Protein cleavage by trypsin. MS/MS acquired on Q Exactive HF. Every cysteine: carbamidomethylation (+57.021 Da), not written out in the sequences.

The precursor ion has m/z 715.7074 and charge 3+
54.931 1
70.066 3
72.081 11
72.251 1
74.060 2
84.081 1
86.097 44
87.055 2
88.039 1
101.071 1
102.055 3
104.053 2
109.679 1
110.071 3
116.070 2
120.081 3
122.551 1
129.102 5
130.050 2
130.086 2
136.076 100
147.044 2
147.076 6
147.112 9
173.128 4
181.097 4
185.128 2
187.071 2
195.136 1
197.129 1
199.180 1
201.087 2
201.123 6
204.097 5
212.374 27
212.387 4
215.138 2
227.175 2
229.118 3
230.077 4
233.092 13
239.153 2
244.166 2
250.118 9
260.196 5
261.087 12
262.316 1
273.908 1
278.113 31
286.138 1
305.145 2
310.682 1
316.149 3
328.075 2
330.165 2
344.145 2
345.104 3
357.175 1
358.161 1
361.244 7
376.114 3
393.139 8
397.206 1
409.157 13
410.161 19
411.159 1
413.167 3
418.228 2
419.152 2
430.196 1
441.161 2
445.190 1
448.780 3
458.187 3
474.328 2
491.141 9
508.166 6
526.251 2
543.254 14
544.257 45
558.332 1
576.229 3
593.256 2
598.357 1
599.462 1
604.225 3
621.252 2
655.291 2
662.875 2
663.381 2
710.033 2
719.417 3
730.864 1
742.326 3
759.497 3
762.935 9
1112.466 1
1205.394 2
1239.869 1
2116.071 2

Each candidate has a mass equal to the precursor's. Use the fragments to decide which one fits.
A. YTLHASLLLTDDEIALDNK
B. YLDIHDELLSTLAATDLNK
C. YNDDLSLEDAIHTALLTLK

C fits best. Looking at matched b and y ions, we get 2 for A, 2 for B and 15 for C.

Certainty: 99%
Peak labels: y1 2+ 74.060, immonium K-NH3 84.081, immonium L/I 86.097, immonium N 87.055, immonium D 88.039, immonium E 102.055, immonium H 110.071, y1-H2O 129.102, y1-NH3 130.086, immonium Y 136.076, y1 147.112, internal-LS-CO 173.128, internal-AI 185.128, internal-DA 187.071, internal-LT-H2O 197.129, internal-LL-CO 199.180, internal-LS 201.123, internal-LT 215.138, internal-LL 227.175, internal-DL 229.118, internal-ND 230.077, a2 250.118, y2 260.196, b2-NH3 261.087, b2 278.113, internal-DLS 316.149, internal-SLE 330.165, internal-DDL 344.145, internal-NDD 345.104, internal-LED 358.161, y3 361.244, b3-NH3 376.114, b3 393.139, internal-SLED 445.190, y8 2+ 448.780, internal-NDDL 458.187, y4 474.328, b4-NH3 491.141, b4 508.166, a5 593.256, y11 2+ 598.357, b5-NH3 604.225, b5 621.252, y12 2+ 662.875, y12 2+ M+1 663.381, parent-NH3 3+ 710.033, y13 2+ 719.417, y7 759.497, y14 2+ 762.935